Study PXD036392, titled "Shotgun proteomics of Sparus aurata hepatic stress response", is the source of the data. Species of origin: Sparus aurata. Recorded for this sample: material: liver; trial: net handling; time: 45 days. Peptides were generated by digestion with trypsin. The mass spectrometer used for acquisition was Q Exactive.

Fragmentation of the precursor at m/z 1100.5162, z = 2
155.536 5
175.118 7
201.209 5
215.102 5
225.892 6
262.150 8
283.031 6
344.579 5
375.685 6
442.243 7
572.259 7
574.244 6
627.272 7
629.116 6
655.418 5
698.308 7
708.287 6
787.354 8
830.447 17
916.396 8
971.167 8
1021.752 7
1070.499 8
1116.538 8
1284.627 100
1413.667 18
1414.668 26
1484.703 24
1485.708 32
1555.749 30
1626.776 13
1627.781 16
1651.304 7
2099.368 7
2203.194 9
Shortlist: {"TNETGAAAAEPANGDQQNVVSR": 0.90}
Modifications: none
Monoisotopic mass: 2199.0152 Da
Explained intensity: 74%
From protein: Perilipin (plin3, A0A671XBN6)
Position in protein: 7-28
Organism: Sparus aurata
Precursor neutral mass: 2199.018 Da
Order not shown by the fragments: T1-A6, P11-A12, N13-D15, Q16-V20
Marked peaks: 175.118 y(1), 262.150 y(2), 574.244 b(6), 627.272 b(7)-H2O, 698.308 b(8)-H2O, 787.354 b(9), 830.447 y(7), 916.396 b(10), 1116.538 y(10), 1284.627 y(12), 1413.667 y(13), 1414.668 y(13) isotope, 1484.703 y(14), 1485.708 y(14) isotope, 1555.749 y(15), 1626.776 y(16), 1627.781 y(16) isotope